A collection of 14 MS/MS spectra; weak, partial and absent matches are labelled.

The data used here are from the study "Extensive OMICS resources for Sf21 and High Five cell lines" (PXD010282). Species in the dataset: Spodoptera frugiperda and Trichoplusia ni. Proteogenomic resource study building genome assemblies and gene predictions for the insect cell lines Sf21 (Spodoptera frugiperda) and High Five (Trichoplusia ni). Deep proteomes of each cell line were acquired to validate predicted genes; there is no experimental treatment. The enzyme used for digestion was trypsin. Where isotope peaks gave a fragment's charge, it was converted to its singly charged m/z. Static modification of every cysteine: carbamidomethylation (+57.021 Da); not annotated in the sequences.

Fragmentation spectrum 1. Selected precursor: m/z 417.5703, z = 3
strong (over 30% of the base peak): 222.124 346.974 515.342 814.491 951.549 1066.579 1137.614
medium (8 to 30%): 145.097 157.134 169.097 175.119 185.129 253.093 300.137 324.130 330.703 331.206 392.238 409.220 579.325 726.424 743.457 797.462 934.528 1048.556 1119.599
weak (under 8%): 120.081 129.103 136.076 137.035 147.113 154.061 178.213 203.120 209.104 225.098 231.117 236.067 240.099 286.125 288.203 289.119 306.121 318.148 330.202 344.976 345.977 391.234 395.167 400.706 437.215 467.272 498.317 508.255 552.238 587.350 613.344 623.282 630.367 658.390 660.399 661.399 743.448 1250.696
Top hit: LADHALDALRR
Confidence: near certain
Annotated peaks:
m/z 157.13: a2
m/z 175.12: y1
m/z 185.13: b2
m/z 209.10: internal-HA
m/z 225.10: internal-DH-CO
m/z 253.09: internal-DH
m/z 324.13: internal-ADH
m/z 395.17: internal-ADHA
m/z 409.22: a4
m/z 437.22: b4
m/z 467.27: y8-H2O++
m/z 498.32: y4-NH3
m/z 508.26: b5
m/z 515.34: y4
m/z 613.34: y5-NH3
m/z 630.37: y5
m/z 726.42: y6-NH3
m/z 743.45: y6
m/z 797.46: y7-NH3
m/z 814.49: y7
m/z 934.53: y8-NH3
m/z 951.55: y8
m/z 1066.58: y9
m/z 1119.60: y10-H2O
m/z 1137.61: y10
m/z 1250.70: precursor

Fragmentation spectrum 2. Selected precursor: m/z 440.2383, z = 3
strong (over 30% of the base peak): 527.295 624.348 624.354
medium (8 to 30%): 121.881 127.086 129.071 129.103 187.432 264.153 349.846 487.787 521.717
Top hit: ARVEALRNSM[+15.9949]R
Confidence: toss-up
Annotated peaks:
m/z 264.15: b5++
m/z 527.30: b5
m/z 624.35: y10++

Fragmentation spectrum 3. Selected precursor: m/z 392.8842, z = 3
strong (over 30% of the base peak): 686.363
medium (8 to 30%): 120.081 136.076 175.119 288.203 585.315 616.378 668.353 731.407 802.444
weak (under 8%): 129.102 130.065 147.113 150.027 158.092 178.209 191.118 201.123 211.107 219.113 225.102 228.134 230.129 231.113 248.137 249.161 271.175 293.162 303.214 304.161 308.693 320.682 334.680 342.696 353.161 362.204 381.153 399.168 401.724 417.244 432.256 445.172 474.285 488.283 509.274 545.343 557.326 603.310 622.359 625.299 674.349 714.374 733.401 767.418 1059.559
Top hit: VQFADALERK
Confidence: near certain
Annotated peaks:
m/z 120.08: imm. F
m/z 129.10: y1-H2O
m/z 147.11: y1
m/z 211.11: b2-NH3
m/z 228.13: b2
m/z 303.21: y2
m/z 308.69: y5++
m/z 401.72: y7++
m/z 432.26: y3
m/z 545.34: y4
m/z 616.38: y5
m/z 714.37: y6-NH3
m/z 731.41: y6
m/z 802.44: y7
m/z 1059.56: y9-H2O

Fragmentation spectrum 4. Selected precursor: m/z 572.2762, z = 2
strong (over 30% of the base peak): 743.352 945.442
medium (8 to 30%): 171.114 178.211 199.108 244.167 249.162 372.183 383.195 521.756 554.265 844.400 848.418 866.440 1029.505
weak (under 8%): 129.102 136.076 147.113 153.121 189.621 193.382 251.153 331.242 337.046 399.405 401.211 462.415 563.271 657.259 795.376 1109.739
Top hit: TPTTPNMPER
Confidence: near certain
Annotated peaks:
m/z 171.11: a2
m/z 199.11: b2
m/z 372.18: y6++
m/z 383.20: b4-H2O
m/z 401.21: b4
m/z 521.76: y9++
m/z 563.27: precursor-H2O++
m/z 743.35: b7
m/z 844.40: y7
m/z 945.44: y8

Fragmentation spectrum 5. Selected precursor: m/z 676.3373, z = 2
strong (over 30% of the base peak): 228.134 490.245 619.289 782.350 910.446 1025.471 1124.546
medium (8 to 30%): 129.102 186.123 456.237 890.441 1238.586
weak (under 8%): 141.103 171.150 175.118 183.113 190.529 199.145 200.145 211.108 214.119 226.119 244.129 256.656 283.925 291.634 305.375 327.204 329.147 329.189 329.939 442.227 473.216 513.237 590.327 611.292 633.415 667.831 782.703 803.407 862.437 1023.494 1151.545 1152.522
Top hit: INVDKYEPMSR
Confidence: near certain
Annotated peaks:
m/z 175.12: y1
m/z 186.12: internal-NV-CO
m/z 211.11: b2-NH3
m/z 214.12: internal-NV
m/z 228.13: b2
m/z 244.13: internal-DK
m/z 327.20: b3
m/z 329.15: internal-NVD
m/z 442.23: b4
m/z 473.22: y4-NH3
m/z 490.25: y4
m/z 513.24: y8++
m/z 611.29: y10-NH3++
m/z 619.29: y5
m/z 667.83: precursor-NH3++
m/z 782.35: y6
m/z 862.44: b7
m/z 910.45: y7
m/z 1025.47: y8
m/z 1124.55: y9
m/z 1238.59: y10

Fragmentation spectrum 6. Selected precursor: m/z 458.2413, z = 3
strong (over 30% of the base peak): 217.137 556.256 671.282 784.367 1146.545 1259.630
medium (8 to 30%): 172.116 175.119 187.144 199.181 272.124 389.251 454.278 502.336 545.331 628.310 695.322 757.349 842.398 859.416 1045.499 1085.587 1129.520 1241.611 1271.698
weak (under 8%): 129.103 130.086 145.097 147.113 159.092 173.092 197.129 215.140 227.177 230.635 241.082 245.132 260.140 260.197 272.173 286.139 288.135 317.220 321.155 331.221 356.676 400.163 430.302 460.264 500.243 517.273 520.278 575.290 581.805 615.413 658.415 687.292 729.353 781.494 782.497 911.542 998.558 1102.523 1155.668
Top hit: LLTWFHDERR
Confidence: near certain
Annotated peaks:
m/z 159.09: imm. W
m/z 175.12: y1
m/z 199.18: a2
m/z 227.18: b2
m/z 230.64: y3++
m/z 331.22: y2
m/z 356.68: y5++
m/z 400.16: internal-FHD
m/z 460.26: y3
m/z 575.29: y4
m/z 695.32: y5-NH3
m/z 842.40: y6-NH3
m/z 859.42: y6
m/z 1045.50: y7
m/z 1129.52: y8-NH3
m/z 1146.55: y8
m/z 1241.61: y9-H2O
m/z 1259.63: y9

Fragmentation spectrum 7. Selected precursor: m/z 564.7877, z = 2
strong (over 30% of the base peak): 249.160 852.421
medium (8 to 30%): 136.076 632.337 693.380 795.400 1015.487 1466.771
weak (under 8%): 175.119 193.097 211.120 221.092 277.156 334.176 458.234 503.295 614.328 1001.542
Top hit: LYGYETNLR
Confidence: near certain
Annotated peaks:
m/z 136.08: imm. Y
m/z 175.12: y1
m/z 193.10: internal-YG-CO
m/z 221.09: internal-YG
m/z 249.16: a2
m/z 277.16: b2
m/z 334.18: b3
m/z 503.30: y4
m/z 614.33: y5-H2O
m/z 632.34: y5
m/z 795.40: y6
m/z 852.42: y7
m/z 1015.49: y8

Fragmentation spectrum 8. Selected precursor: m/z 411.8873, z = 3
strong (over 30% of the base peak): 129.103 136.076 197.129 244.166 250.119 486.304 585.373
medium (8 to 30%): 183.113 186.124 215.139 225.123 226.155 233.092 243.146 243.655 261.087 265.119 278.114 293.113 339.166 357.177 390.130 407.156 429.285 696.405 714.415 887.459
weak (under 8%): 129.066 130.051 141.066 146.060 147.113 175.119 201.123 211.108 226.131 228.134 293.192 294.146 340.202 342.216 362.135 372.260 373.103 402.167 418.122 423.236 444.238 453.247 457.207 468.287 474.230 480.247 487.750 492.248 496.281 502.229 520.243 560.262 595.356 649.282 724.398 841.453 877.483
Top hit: ELNYEVGGKPK
Confidence: near certain
Annotated peaks:
m/z 129.10: y1-H2O
m/z 136.08: imm. Y
m/z 147.11: y1
m/z 186.12: internal-GK
m/z 215.14: a2
m/z 225.12: b2-H2O
m/z 226.16: y2-H2O
m/z 228.13: internal-LN
m/z 243.15: internal-GGK
m/z 243.66: y5++
m/z 244.17: y2
m/z 250.12: internal-NY-CO
m/z 265.12: internal-YE-CO
m/z 278.11: internal-NY
m/z 293.11: internal-YE
m/z 293.19: y6++
m/z 339.17: b3-H2O
m/z 342.22: internal-VGGK
m/z 357.18: b3
m/z 372.26: y3
m/z 407.16: internal-NYE
m/z 429.29: y4
m/z 486.30: y5
m/z 487.75: y9-NH3++
m/z 492.25: a4
m/z 502.23: b4-H2O
m/z 520.24: b4
m/z 585.37: y6
m/z 649.28: b5
m/z 696.41: y7-H2O
m/z 714.42: y7
m/z 877.48: y8

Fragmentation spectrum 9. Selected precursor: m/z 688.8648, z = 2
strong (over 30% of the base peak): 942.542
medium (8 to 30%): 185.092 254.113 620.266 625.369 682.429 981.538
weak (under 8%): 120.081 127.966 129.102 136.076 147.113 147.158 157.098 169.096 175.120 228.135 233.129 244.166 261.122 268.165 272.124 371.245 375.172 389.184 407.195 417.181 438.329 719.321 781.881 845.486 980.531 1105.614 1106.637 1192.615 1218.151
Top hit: SPSYPYPLTPVR
Confidence: near certain
Annotated peaks:
m/z 136.08: imm. Y
m/z 157.10: a2
m/z 175.12: y1
m/z 185.09: b2
m/z 233.13: internal-YP-CO
m/z 254.11: b3-H2O
m/z 261.12: internal-YP
m/z 272.12: b3
m/z 371.25: y3
m/z 417.18: b4-H2O
m/z 682.43: y6
m/z 845.49: y7
m/z 942.54: y8
m/z 1105.61: y9
m/z 1192.62: y10

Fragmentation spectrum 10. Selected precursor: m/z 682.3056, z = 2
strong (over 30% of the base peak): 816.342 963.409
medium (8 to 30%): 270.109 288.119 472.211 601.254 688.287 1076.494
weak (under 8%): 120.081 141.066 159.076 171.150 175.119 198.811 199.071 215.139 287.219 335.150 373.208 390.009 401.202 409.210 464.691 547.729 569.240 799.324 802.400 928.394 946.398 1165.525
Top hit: ASEIFQSEHCR
Confidence: near certain
Annotated peaks:
m/z 120.08: imm. F
m/z 141.07: b2-H2O
m/z 159.08: b2
m/z 175.12: y1
m/z 270.11: b3-H2O
m/z 288.12: b3
m/z 335.15: y2
m/z 373.21: a4
m/z 401.20: b4
m/z 472.21: y3
m/z 601.25: y4
m/z 688.29: y5
m/z 799.32: y6-NH3
m/z 816.34: y6
m/z 963.41: y7
m/z 1076.49: y8

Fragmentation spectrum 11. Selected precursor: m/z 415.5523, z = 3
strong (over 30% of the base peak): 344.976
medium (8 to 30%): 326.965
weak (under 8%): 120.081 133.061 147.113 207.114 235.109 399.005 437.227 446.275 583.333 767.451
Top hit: DQSFALHWIK
Confidence: very likely
Annotated peaks:
m/z 120.08: imm. F
m/z 147.11: y1
m/z 446.28: y3
m/z 583.33: y4
m/z 767.45: y6

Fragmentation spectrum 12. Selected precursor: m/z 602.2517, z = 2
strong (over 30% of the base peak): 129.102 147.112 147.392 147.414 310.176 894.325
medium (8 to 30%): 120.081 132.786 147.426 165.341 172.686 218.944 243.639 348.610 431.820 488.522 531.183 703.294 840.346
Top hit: FSEHYDDYK
Confidence: near certain
Annotated peaks:
m/z 120.08: imm. F
m/z 129.10: y1-H2O
m/z 147.11: y1
m/z 310.18: y2
m/z 531.18: internal-HYDD
m/z 703.29: y5
m/z 840.35: y6
m/z 894.33: b7

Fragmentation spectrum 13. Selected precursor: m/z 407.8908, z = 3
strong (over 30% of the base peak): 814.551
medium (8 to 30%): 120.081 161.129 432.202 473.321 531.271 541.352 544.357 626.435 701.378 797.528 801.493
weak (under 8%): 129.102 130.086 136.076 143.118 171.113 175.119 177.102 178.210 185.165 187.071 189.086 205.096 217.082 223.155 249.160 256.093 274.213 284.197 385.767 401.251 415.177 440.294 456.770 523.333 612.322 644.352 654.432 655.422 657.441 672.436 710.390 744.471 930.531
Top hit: FGSEGSLAGLKR
Confidence: near certain
Annotated peaks:
m/z 120.08: imm. F
m/z 175.12: y1
m/z 177.10: a2
m/z 205.10: b2
m/z 401.25: y8++
m/z 456.77: y9-H2O++
m/z 473.32: y4
m/z 544.36: y5
m/z 657.44: y6
m/z 744.47: y7
m/z 801.49: y8
m/z 930.53: y9

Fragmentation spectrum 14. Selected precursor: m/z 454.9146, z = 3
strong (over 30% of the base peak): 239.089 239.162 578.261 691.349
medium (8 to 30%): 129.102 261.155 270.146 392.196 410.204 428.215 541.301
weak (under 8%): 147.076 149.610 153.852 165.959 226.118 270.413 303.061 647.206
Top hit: SSLLSALLGEMNK
Confidence: very likely
Annotated peaks:
m/z 129.10: y1-H2O
m/z 147.08: a2
m/z 261.16: y2
m/z 270.15: b3-H2O
m/z 392.20: y3
m/z 541.30: b6-H2O
m/z 578.26: y5
m/z 691.35: y6